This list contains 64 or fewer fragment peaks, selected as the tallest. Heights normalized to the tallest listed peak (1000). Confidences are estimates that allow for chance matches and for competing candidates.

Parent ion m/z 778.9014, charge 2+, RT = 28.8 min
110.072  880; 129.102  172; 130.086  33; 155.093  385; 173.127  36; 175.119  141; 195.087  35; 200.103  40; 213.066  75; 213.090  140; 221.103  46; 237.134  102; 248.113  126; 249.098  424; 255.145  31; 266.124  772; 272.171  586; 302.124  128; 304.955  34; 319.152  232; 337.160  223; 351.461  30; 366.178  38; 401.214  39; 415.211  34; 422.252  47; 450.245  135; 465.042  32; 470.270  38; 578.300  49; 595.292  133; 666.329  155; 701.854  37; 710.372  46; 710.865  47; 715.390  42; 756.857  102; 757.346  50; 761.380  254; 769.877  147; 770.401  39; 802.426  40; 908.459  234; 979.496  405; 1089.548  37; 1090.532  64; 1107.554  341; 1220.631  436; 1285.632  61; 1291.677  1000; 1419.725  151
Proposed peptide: HQALQAELAGHEPR
Confidence in the match: very strong
Modified residues: none
Formula: C66H105N23O21
Theoretical neutral mass: 1555.7855 Da
Backbone bonds with an ion: 11 of 13
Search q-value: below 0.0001
Measured neutral mass: 1555.788 Da
Residues whose order the peaks leave open: E7-L8, G10-H11
Peak assignments:
110.072,Imm-H
175.119,y1
195.087,internal-GH
200.103,internal-QA
248.113,b2-H2O
249.098,b2-NH3
255.145,y2-NH3
266.124,b2
272.171,y2
319.152,b3-H2O
337.160,b3
401.214,y3
422.252,a4
450.245,b4
578.300,b5
595.292,y5
666.329,y6
701.854,y13-NH3^2
710.372,y13^2
908.459,y8
979.496,y9
1089.548,y10-H2O
1090.532,y10-NH3
1107.554,y10
1220.631,y11
1285.632,b12
1291.677,y12
1419.725,y13

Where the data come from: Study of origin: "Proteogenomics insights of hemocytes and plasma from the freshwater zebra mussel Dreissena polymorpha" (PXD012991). Species of origin: Dreissena polymorpha. Cleaved with trypsin. The experiment used Q Exactive as its mass spectrometer.